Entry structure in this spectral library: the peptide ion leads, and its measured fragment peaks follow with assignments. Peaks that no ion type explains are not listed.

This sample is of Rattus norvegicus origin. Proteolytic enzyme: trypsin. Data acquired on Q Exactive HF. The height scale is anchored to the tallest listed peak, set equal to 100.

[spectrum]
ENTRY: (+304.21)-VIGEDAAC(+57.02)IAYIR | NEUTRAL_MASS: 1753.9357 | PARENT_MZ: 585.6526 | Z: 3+
136.076, 21 <imm(Y)>
175.119, 43 <y1>
271.176, 9 <y2-NH3>
302.099, 17 <internal GED>
305.215, 30 <whole tag>
404.283, 58 <b1>
415.182, 11 <internal IGED>
451.266, 21 <y3>
517.367, 56 <b2>
522.304, 71 <y4>
574.388, 29 <b3>
635.389, 67 <y5>
703.432, 21 <b4>
795.419, 100 <y6>
818.458, 92 <b5>
866.455, 49 <y7>
889.495, 34 <b6>
937.494, 13 <y8>
942.528, 20 <b7-H2O>
960.534, 27 <b7>
1052.520, 9 <y9>
Certainty: confident, 99%

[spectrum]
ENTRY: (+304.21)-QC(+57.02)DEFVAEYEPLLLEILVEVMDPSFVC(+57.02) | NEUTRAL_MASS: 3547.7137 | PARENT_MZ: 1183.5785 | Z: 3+
120.081, 14 <imm(F)>
136.076, 12 <imm(Y)>
167.081, 5 <internal PS-H2O>
179.048, 36 <y1>
183.149, 8 <internal PL-CO>
185.092, 5 <internal PS>
199.180, 3 <internal LL-CO>
201.087, 5 <internal AE>
211.144, 18 <internal PL>
227.175, 4 <internal LL>
229.118, 3 <internal VE>
243.134, 2 <internal LE>
247.144, 3 <internal FV>
265.118, 3 <internal EY-CO>
278.117, 19 <y2>
282.108, 8 <internal DPS-H2O>
293.113, 7 <internal EY>
300.120, 2 <internal DPS>
314.150, 8 <internal PSF-H2O>
324.228, 19 <internal PLL>
332.161, 12 <internal PSF>
340.187, 3 <internal EPL>
356.218, 5 <internal LLE>
364.150, 2 <internal AEY>
390.166, 3 <internal YEP>
425.184, 3 <y3>
431.229, 7 <internal PSFV>
433.273, 4 <b1>
437.313, 8 <internal PLLL>
447.186, 4 <internal DPSF>
469.300, 2 <internal LLLE>
475.183, 2 <internal EVMD>
503.248, 2 <internal YEPL>
566.355, 22 <internal PLLLE>
609.270, 16 <y5>
679.438, 9 <internal PLLLEI>
708.330, 7 <b3>
724.292, 3 <y6>
837.373, 24 <b4>
956.447, 3 <a5>
984.441, 51 <b5>
1055.518, 2 <a6>
1083.510, 70 <b6>
1154.547, 51 <b7>
1283.590, 66 <b8>
1446.656, 23 <b9>
1547.703, 2 <a10>
1557.688, 4 <b10-H2O>
1575.695, 100 <b10>
1785.837, 2 <b12>
Certainty: confident, 99%